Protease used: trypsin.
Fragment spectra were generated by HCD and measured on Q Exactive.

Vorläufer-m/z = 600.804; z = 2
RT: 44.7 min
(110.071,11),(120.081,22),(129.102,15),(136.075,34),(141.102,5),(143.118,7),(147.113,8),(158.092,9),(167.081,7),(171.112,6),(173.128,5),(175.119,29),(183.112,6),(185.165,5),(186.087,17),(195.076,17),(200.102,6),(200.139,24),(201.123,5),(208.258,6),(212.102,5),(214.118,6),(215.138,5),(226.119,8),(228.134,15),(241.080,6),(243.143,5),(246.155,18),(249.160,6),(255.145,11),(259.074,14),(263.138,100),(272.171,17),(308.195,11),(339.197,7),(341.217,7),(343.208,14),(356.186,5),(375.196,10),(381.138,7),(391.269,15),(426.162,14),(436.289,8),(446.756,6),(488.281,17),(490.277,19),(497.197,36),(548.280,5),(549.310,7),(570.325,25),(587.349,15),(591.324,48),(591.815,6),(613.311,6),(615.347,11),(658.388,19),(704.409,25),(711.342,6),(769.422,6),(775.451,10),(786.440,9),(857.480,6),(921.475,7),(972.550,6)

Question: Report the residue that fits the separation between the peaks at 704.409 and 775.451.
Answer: Gap of 71.042 observed, consistent with residue mass 71.037 for alanine (A).

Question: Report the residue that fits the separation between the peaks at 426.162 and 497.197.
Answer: Measured gap 71.035 versus residue mass 71.037: a match to alanine (A).

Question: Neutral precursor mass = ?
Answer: With 1.00728 as the proton mass, (m/z − 1.00728) × 2 = 1199.593 Da.

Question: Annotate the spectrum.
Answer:
175.119: y1
272.171: y2
343.208: y3
490.277: y4
591.324: y5
704.409: y6
775.451: y7
241.080: b2
426.162: b4
497.197: b5
158.092: y1-NH3
255.145: y2-NH3
120.081: F immonium

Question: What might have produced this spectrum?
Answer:
1) [Gln->pyro-Glu]-QEANALTFAPR [99%]